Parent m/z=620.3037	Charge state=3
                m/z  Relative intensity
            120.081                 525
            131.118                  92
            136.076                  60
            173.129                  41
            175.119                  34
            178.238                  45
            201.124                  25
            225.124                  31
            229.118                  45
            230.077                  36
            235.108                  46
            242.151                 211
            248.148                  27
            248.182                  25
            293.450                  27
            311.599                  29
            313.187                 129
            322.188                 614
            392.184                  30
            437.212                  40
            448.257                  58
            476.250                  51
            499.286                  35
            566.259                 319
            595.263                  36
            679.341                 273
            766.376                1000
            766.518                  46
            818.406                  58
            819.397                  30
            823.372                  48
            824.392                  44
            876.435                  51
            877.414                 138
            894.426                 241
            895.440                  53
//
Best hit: LQAYLDNFQSIEDFR - very strong, 99%
Mods: none
Elemental formula: C84H123N21O27
Monoisotopic mass: 1857.8897 Da
Matched intensity: 87%
Bond coverage: 11 of 14
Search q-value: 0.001
From protein: La-related protein 1-like (LOC113508673, A0A7E5X2W4)
Residues: 1168-1182
Residues the ladder does not order: L1-Q2, L5-N7
Labelled peaks:
y6	766.38
y2	322.19
F immonium	120.08
y4	566.26
y5	679.34
y7	894.43
b2	242.15
y7-NH3	877.41
b3	313.19
Y immonium	136.08
b7	818.41
a4	448.26
b4	476.25
int(AY)	235.11
int(LD)	229.12
int(SI-CO)	173.13
y3	437.21
int(DN)	230.08
y1	175.12
b2-NH3	225.12
int(YLD)	392.18
int(SI)	201.12

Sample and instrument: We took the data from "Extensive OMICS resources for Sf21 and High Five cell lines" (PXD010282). The study's record names Spodoptera frugiperda and Trichoplusia ni. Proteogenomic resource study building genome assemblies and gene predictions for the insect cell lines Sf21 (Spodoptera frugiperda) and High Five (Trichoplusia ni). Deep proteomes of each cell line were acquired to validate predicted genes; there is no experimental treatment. Sample conditions: strain: High Five; material: cells; extract: tryptic peptides, high pH reversed-phase prefractionated; method: MaxQuant Andromeda peak list, HCD FTMS. Proteolysis: trypsin. These are deconvoluted peaks, so an ion of higher charge, the precursor included, can appear at its 1+ m/z.